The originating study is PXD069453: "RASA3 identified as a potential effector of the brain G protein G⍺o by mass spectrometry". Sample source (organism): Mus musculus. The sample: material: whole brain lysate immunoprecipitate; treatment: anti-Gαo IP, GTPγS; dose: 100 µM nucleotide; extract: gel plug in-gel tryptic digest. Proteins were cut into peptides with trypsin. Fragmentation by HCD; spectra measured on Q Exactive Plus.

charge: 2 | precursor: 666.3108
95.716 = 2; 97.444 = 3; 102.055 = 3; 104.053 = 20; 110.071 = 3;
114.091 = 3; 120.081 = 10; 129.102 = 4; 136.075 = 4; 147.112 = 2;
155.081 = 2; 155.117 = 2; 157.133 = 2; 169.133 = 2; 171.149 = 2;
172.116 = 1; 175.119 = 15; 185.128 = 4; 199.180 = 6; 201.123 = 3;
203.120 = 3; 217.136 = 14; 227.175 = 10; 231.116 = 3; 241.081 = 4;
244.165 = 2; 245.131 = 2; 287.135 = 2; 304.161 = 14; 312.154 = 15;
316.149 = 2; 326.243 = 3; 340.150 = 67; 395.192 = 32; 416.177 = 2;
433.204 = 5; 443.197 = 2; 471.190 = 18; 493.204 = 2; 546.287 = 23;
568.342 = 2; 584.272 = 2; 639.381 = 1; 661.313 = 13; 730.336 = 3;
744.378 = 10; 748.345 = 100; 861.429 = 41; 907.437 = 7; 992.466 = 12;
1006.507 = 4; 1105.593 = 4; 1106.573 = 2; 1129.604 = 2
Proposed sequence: (-17.03)-QEVMISDLEER
Reliability: 99%
Mods: cyclisation to pyroglutamate on the N-terminus
Calculated monoisotopic mass: 1330.6075 Da
Organism: Mus musculus
Precursor neutral mass: 1330.607 Da
Identified fragments: 175.119 [y1], 304.161 [y2], 433.204 [y3], 546.287 [y4], 661.313 [y5], 748.345 [y6], 861.429 [y7], 992.466 [y8], 241.081 [b2], 340.150 [b3], 471.190 [b4], 584.272 [b5], 287.135 [y2-NH3], 416.177 [y3-NH3], 730.336 [y6-H2O], 312.154 [a3], 443.197 [a4], 201.123 [IS internal], 203.120 [VM-CO internal], 217.136 [MI-CO internal], 231.116 [VM internal], 245.131 [MI internal], 316.149 [ISD internal], 102.055 [Imm-E], 104.053 [Imm-M]